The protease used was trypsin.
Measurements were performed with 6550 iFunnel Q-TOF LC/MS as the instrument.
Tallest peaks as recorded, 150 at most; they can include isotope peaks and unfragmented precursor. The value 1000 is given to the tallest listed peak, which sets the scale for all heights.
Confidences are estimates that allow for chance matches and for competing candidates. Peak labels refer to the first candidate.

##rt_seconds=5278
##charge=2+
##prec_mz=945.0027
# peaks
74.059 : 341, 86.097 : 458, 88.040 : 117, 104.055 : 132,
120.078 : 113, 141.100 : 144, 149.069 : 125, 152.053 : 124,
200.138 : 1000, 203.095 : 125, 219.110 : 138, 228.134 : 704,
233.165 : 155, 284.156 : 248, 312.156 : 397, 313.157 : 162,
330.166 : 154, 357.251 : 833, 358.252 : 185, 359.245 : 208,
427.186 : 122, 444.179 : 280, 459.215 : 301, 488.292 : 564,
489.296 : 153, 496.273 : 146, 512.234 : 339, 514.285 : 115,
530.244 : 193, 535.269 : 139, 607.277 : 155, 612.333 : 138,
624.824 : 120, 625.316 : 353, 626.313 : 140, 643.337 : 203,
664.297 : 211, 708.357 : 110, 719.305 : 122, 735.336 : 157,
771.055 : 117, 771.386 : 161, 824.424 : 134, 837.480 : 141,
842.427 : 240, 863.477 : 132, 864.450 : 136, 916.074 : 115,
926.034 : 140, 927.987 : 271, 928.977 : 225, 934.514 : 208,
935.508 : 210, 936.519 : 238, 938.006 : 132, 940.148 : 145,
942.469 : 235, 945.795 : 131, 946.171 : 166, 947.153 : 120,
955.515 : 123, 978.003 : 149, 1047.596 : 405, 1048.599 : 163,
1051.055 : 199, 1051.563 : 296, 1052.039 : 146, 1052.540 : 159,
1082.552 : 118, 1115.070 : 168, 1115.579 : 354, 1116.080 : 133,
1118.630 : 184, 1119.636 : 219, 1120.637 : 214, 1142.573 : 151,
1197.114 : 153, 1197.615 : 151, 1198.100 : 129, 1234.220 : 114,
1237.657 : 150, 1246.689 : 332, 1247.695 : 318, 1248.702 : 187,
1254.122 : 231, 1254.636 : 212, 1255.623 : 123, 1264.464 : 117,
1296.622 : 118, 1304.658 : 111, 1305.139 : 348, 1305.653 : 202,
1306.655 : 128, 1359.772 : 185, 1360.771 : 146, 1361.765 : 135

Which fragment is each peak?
{"86.097": "imm L/I", "88.040": "imm D", "104.055": "imm M", "312.156": "b3-H2O", "313.157": "b3-H2O M+1", "330.166": "b3", "357.251": "y3", "358.252": "y3 M+1", "459.215": "b4", "488.292": "y4", "489.296": "y4 M+1", "512.234": "b5-H2O", "530.244": "b5", "625.316": "b6-H2O", "643.337": "b6", "771.386": "b7", "824.424": "b8-H2O", "842.427": "b8", "863.477": "y7", "934.514": "y8", "955.515": "b9", "1047.596": "y9", "1048.599": "y9 M+1", "1118.630": "y10", "1119.636": "y10 M+1", "1120.637": "y10 M+2", "1237.657": "b12-NH3", "1246.689": "y11", "1247.695": "y11 M+1", "1248.702": "y11 M+2", "1359.772": "y12", "1360.771": "y12 M+1", "1361.765": "y12 M+2"}

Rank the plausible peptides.
ESIEALQALADLFMPIK - near certain, 99%
Likely co-fragmented peptide: NLTDYGAFVDLGGIDGLLHITDMAWK, charge 3, m/z 945.80; its peaks: b2 228.134, y4 535.269, b5 607.277, b6 664.297, b7 735.336